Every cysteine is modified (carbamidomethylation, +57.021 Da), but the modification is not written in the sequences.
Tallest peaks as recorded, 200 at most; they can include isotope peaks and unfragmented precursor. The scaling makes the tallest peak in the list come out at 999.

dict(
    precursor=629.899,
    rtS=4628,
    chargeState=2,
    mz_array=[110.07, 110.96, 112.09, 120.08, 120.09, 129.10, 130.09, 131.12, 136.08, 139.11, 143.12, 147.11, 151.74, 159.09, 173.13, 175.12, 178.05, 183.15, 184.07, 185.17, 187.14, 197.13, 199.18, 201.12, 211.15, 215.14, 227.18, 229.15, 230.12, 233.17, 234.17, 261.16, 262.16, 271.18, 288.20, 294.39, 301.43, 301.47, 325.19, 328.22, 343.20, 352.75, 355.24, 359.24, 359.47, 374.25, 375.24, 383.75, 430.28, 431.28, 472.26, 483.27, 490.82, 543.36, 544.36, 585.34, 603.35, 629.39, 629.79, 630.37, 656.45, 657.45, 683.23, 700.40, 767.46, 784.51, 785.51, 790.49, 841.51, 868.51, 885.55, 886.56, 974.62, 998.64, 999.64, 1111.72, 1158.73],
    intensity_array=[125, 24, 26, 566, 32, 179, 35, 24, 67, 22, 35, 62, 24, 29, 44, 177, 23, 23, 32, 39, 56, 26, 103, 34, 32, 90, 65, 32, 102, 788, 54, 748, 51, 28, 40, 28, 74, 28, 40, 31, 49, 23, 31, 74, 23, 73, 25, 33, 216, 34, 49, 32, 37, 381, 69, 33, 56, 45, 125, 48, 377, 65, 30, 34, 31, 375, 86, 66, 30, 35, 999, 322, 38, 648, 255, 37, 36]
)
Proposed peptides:
1. FLITQILAALR (confident, 99%)
Modifications: none
Formula: C60H103N15O14
Share of listed intensity explained: 80%
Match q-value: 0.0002
From protein: Serine/threonine-protein kinase (prkd2, A0A8M9PLD4)
Species: Danio rerio
Measured neutral mass: 1257.783 Da
Order not shown by the fragments: none
Peaks accounted for: 175.12 is y1, 288.20 is y2, 359.24 is y3, 430.28 is y4, 543.36 is y5, 656.45 is y6, 784.51 is y7, 885.55 is y8, 998.64 is y9, 1111.72 is y10, 261.16 is b2, 374.25 is b3, 603.35 is b5, 271.18 is y2-17, 490.82 is y9-18^2, 585.34 is b5-18, 233.17 is a2, 187.14 is IT-28 internal, 197.13 is IT-18 internal, 199.18 is LI-28 internal, 215.14 is IT internal, 227.18 is LI internal, 230.12 is TQ internal, 325.19 is ITQ-18 internal, 328.22 is LIT internal, 343.20 is ITQ internal, 355.24 is QIL internal, 112.09 is imm(R-17), 120.08 is imm(F), 234.17 is a2+i, 262.16 is b2+i, 431.28 is y4+i, 544.36 is y5+i, 657.45 is y6+i, 785.51 is y7+i, 886.56 is y8+i, 999.64 is y9+i

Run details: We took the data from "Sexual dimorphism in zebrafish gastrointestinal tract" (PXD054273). Sampled organism(s): Danio rerio. Proteolytic enzyme: trypsin. Instrument and fragmentation method: Q Exactive HF, HCD.